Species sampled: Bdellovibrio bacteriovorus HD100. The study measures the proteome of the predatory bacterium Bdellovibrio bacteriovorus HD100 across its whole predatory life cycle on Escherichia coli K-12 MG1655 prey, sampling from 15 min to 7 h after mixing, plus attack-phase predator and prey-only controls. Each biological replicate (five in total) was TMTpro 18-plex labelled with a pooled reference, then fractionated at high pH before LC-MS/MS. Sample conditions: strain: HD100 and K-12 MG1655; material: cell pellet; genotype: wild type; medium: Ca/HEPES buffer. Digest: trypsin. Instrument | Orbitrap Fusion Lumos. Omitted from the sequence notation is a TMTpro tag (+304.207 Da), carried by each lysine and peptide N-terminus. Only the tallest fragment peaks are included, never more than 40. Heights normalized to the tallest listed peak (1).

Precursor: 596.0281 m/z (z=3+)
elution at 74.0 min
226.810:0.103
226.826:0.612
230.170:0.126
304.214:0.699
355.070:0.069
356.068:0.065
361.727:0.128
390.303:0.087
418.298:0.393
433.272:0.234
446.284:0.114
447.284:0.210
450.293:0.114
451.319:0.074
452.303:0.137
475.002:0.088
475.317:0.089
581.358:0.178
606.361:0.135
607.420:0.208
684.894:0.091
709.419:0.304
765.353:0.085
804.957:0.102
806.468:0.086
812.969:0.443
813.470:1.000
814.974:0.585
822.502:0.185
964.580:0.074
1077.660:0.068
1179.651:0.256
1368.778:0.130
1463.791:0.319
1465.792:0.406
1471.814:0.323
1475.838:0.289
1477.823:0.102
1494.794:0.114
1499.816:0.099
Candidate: IYQLIEDKR
Match confidence: 0.99
PTMs: only the fixed ones
Formula: C69[13C]14H138N16[15N]4O22
Bonds covered: 6 of 8
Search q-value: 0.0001
Species: Bdellovibrio bacteriovorus
Fragment ions:
y2(2+) 304.214
y3(2+) 361.727
a1 390.303
b1 418.298
b2 581.358
y2 607.420
y8(2+) 684.894
b3 709.419
b4 822.502
y5 964.580
y6 1077.660
b7 1179.651
y8 1368.778